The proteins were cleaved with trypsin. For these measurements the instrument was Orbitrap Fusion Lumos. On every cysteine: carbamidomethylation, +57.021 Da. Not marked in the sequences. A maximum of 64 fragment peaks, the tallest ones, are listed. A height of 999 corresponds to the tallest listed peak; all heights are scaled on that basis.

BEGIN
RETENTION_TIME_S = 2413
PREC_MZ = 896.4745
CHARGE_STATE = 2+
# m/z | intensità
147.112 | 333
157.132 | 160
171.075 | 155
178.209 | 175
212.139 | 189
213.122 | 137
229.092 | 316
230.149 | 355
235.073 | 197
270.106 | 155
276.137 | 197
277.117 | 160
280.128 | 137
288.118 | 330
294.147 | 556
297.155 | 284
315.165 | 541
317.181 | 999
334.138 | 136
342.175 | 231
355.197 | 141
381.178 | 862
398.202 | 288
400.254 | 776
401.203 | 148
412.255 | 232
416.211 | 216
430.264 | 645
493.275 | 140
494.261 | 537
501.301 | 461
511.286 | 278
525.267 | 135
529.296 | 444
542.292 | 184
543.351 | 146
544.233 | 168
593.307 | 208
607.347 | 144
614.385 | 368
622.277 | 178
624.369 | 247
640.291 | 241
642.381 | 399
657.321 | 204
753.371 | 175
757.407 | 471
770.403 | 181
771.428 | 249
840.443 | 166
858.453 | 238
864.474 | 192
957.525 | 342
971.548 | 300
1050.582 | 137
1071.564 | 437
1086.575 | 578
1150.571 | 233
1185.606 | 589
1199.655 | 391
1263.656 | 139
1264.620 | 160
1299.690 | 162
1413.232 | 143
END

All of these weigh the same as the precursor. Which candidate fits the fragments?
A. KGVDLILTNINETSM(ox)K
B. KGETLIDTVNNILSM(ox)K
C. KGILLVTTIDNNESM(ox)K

The answer is B.

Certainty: very strong
Interpreted peaks:
m/z 147.11: y1+
m/z 294.15: y2+
m/z 381.18: y3+
m/z 494.26: y4+
m/z 607.35: y5+
m/z 1150.57: y10+
m/z 1263.66: y11+
m/z 315.17: b3+
m/z 416.21: b4+
m/z 529.30: b5+
m/z 642.38: b6+
m/z 757.41: b7+
m/z 858.45: b8+
m/z 957.53: b9+
m/z 1071.56: b10+
m/z 1185.61: b11+
m/z 593.31: b11++
m/z 230.15: y2-CH4SO+
m/z 276.14: y2-H2O+
m/z 277.12: y2-NH3+
m/z 317.18: y3-CH4SO+
m/z 430.26: y4-CH4SO+
m/z 543.35: y5-CH4SO+
m/z 771.43: y7-CH4SO+
m/z 971.55: y9-CH4SO+
m/z 1086.58: y10-CH4SO+
m/z 1199.66: y11-CH4SO+
m/z 297.16: b3-H2O+
m/z 398.20: b4-H2O+
m/z 511.29: b5-H2O+
m/z 624.37: b6-H2O+
m/z 840.44: b8-H2O+
m/z 501.30: a5+
m/z 614.39: a6+
m/z 864.47: prec-CH4SO++
m/z 229.09: int(NN)
m/z 235.07: int(SM(ox))
m/z 270.11: int(GET-H2O)
m/z 288.12: int(GET)
m/z 342.18: int(NNI)
m/z 401.20: int(GETL)